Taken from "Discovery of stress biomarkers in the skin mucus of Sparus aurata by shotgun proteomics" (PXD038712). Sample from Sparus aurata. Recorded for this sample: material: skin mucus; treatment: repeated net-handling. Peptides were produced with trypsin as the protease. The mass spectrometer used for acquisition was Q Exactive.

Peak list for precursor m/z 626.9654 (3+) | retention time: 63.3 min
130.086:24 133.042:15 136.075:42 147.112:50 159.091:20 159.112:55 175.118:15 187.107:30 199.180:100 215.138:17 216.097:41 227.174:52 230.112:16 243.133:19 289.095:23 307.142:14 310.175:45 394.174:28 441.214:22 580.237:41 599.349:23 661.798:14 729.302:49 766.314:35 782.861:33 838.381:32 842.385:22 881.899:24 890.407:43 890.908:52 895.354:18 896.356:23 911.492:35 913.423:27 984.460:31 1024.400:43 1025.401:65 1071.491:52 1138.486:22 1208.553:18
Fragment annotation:
y1: 147.112
y2: 310.175
y3: 441.214
y5: 729.302
y6: 842.385
y7: 913.423
y8: 984.460
y9: 1071.491
y10: 1208.553
y11^2: 661.798
y13^2: 782.861
y15^2: 890.407
b2: 187.107
y1-NH3: 130.086
y14-NH3^2: 838.381
y15-NH3^2: 881.899
a2: 159.112
int. LE-CO: 215.138
int. SQ: 216.097
int. SAA: 230.112
int. LE: 243.133
int. C[Carbamidomethyl]Q: 289.095
imm C(cam): 133.042
imm Y: 136.075
y15^2 isotope: 890.908
Best hit: VSQLENHSAAIC[Carbamidomethyl]QMYK
Posterior probability: 99%
PTMs: carbamidomethylation on C12
Theoretical neutral mass: 1877.8764 Da
Mass error: -1.1 ppm
Intensity explained: 60%
From protein: A kinase (PRKA) anchor protein 8-like (akap8l, A0A671TD72)
Protein positions: 426-441
Organism: Sparus aurata
Neutral mass: 1877.874 Da
Residues whose order the peaks leave open: L4-E5, C12-Q13
Apparently also in the isolation window: ILEEWGESC[Carbamidomethyl]K/2 at m/z 625.79, with b2 227.174, y2 307.142, y3 394.174, y5 580.237, y6 766.314, y7 895.354, y8 1024.400